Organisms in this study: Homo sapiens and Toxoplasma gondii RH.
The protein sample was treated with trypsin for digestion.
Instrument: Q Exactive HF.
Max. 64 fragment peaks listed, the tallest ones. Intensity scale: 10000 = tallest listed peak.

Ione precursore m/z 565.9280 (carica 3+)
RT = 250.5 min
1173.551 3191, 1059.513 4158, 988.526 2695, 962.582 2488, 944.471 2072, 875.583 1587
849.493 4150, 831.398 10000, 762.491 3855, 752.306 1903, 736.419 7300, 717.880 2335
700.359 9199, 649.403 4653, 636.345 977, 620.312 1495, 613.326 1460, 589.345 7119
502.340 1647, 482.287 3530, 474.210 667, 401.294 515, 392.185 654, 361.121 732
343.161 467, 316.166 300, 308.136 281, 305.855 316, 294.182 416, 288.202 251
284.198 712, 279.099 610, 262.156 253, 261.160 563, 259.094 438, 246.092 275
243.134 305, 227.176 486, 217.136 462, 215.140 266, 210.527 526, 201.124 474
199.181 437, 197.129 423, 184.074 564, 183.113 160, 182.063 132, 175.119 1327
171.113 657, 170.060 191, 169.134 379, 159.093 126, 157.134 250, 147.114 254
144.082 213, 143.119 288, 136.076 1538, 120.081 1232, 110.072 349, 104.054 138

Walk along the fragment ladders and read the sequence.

The precursor's neutral mass is 1694.762 Da, given m/z 565.9280 and charge 3+.

Start at 19.018 (water plus a proton) and follow the y series from the C-terminus:
y1 175.119: +156.101 = R
y? 482.287: +307.168 = unidentified residues
y? 613.326: +131.039 = M
y? 700.359: +87.033 = S
y? 831.398: +131.039 = M
y? 944.471: +113.073 = L/I
y? 1059.513: +115.042 = D
y? 1173.551: +114.038 = N
End of the y ladder to MH+: 522.22 = unidentified residues

Take a proton (1.007) as the start and read the b series from the N-terminus:
b2 279.099: +278.092 = a gap (could be D + Y, or F + M, or M + M(+15.99), in either order)
b3 392.185: +113.086 = L/I
b? 752.306: +360.121 = unidentified residues

Given the precursor mass, the b ion at 392.185 and the y ion at 1173.551 break bonds that are 131.04 apart: M

What the steps support is [278.092]LMNDLMSM[307.168]R; they leave the rest open. Any L could be I.

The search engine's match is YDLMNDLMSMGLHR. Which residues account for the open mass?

278.092 = YD (calculated 278.090)
307.168 = GLH (calculated 307.164)
The whole peptide comes to 1694.758 Da, against 1694.762 measured.

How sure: firm
Annotation: immonium M 104.05, immonium H 110.07, immonium Y 136.08, y1 175.12, MN internal 246.09, b2 279.10, NDL internal 343.16, MND internal 361.12, b3 392.19, y4 482.29, y5 613.33, y6 700.36, b6 752.31, y7 831.40, y8 944.47, y9 1059.51, y10 1173.55
Probable second peptide in the scan: AVLLFPAFVR [z=2] - b2 171.11, b3 284.20, y5 589.35, y6 736.42, y8 962.58